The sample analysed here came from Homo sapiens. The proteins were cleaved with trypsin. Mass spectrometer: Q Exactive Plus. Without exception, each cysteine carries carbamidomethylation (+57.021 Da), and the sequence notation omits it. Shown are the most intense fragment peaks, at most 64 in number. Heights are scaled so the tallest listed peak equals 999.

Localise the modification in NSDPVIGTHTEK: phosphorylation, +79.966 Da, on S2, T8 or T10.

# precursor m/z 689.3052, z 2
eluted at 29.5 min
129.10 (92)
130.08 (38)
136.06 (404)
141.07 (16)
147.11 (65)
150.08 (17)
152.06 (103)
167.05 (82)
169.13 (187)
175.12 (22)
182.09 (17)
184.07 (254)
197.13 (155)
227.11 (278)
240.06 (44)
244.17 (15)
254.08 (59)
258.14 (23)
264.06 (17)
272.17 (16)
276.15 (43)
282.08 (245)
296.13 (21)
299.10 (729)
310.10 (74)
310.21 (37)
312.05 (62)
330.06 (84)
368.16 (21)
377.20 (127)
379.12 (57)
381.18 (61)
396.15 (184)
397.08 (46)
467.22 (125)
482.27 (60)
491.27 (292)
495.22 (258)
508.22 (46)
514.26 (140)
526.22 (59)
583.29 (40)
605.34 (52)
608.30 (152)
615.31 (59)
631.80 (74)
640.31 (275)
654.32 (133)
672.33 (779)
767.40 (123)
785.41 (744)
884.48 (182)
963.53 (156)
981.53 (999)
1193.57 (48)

NS(ph)DPVIGTHTEK, modified at S2. On the basis of y6 at 672.33, y7 at 785.41 and y9 at 981.53, the site that fits is S2, not T8. The assignment to S2 agrees with y6 at 672.33, y7 at 785.41 and y9 at 981.53, while the assignment to T10 does not.

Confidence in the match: 0.99
Assignments: 129.10 (y1-H2O) | 130.08 (y1-NH3) | 147.11 (y1) | 169.13 (int. PV-CO) | 184.07 (b2-H3PO4) | 197.13 (int. PV) | 258.14 (y2-H2O) | 276.15 (y2) | 296.13 (int. GTH) | 299.10 (b3-H3PO4) | 310.21 (int. PVI) | 368.16 (int. HTE) | 377.20 (y3) | 396.15 (b4-H3PO4) | 397.08 (b3) | 482.27 (y9-H2O^2) | 491.27 (y9^2) | 495.22 (b5-H3PO4) | 514.26 (y4) | 583.29 (y11-H3PO4^2) | 605.34 (int. PVIGTH) | 608.30 (b6-H3PO4) | 615.31 (y5) | 640.31 (precursor-H3PO4^2) | 654.32 (y6-H2O) | 672.33 (y6) | 767.40 (y7-H2O) | 785.41 (y7) | 884.48 (y8) | 963.53 (y9-H2O) | 981.53 (y9)